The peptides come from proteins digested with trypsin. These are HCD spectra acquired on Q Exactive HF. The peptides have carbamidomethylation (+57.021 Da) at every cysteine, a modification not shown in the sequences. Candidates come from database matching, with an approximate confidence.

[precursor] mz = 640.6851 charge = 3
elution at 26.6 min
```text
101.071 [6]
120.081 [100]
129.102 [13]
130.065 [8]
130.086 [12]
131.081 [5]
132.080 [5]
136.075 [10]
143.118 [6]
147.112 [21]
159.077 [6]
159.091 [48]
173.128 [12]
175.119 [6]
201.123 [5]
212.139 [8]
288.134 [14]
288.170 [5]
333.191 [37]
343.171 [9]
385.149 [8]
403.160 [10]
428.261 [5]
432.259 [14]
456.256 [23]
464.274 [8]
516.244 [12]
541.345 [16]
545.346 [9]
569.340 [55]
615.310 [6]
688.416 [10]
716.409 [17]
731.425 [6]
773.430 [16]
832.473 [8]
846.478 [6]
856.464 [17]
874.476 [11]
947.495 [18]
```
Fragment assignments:
147.112,y1+
333.191,y2+
432.259,y3+
545.346,y4+
731.425,y5+
832.473,y6+
947.495,y7+
343.171,b3+
456.256,b4+
569.340,b5+
716.409,b6+
773.430,b7+
874.476,b8+
129.102,y1-H2O+
130.086,y1-NH3+
856.464,b8-H2O+
428.261,a4+
541.345,a5+
688.416,a6+
846.478,a8+
131.081,internal-GT-CO
159.077,internal-GT
173.128,internal-TV-CO
201.123,internal-TV
288.134,internal-TW
385.149,internal-DTW-H2O
403.160,internal-DTW
516.244,internal-DTWL
120.081,imm(F)
159.091,imm(W)
Leading candidate: RGELLFGTVDTWLVWK - very strong
Modifications: none
Chemical formula: C92H138N22O23
Calculated mass: 1919.0305 Da
Intensity explained: 89%
Cleavages seen: 13 of 15
Neutral mass: 1919.033 Da
Residues the ladder does not order: R1-E3